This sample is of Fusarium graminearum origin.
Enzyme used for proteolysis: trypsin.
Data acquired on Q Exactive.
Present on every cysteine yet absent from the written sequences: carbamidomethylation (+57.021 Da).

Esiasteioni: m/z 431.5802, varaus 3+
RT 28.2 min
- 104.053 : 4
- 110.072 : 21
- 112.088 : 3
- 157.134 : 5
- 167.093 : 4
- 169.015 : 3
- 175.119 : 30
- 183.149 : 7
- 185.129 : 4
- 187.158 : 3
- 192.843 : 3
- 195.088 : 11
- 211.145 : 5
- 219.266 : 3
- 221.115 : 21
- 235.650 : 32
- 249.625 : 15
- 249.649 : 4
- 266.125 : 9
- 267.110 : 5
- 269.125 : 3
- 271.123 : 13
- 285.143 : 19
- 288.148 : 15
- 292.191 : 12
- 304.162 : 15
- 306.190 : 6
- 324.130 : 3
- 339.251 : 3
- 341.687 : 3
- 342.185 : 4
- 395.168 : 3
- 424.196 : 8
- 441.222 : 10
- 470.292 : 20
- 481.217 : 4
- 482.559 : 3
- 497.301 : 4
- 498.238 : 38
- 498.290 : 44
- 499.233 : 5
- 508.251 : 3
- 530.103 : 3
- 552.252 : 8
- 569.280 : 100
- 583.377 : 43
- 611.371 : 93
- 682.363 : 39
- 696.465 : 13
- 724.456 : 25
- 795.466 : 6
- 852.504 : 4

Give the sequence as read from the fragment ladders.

Precursor (3+) at m/z 431.5802: neutral mass 1291.719 Da.

Start at 19.018 (water plus a proton) and follow the y series from the C-terminus:
y1 175.119: +156.101 = R
y2 304.162: +129.043 = E
y3 441.222: +137.060 = H
y4 498.238: +57.016 = G
y5 569.280: +71.042 = A
y6 682.363: +113.083 = L/I
Difference between MH+ and the last y ion: 610.36 = an unresolved gap

The b series is read from the N-terminus and starts from a proton (1.007):
b2 288.148: +287.141 = possibly M + R, or T + W (order not shown)
b4 498.290: +210.142 = possibly L/I + P (order not shown)
b5 611.371: +113.081 = L/I
b6 724.456: +113.085 = L/I
b(n) 852.504: +128.048 = possibly Q, or A + G (order not shown)
MH+ - H2O - last b ion: 422.21 = an unresolved gap

The steps fix {287.141}{210.142}LLAGHER, where a mass stands for residues that they leave open. L is written for L/I.

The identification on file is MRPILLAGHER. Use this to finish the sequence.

MR accounts for the 287.141 gap (calc. 287.142).
PI accounts for the 210.142 gap (calc. 210.137).
The whole peptide comes to 1291.718 Da, against 1291.719 measured.

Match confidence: confident, 99%
Peak assignments: 569.280 (y5), 611.371 (b5), 498.290 (b4), 583.377 (a5), 682.363 (y6), 498.238 (y4), 175.119 (y1), 724.456 (b6), 221.115 (y3++), 110.072 (imm. H), 470.292 (a4), 285.143 (y5++), 288.148 (b2), 249.625 (y4++), 304.162 (y2), 271.123 (b2-NH3), 696.465 (a6), 195.088 (GH internal), 441.222 (y3), 266.125 (AGH internal), 424.196 (y3-NH3), 552.252 (y5-NH3), 183.149 (PI-CO internal), 306.190 (b5++), 157.134 (LA-CO internal), 267.110 (HE internal), 211.145 (PI internal), 167.093 (GH-CO internal), 481.217 (y4-NH3), 104.053 (imm. M), 185.129 (LA internal), 249.649 (b4++), 852.504 (b8), 341.687 (y6++), 112.088 (imm. R-NH3), 395.168 (AGHE internal), 324.130 (GHE internal)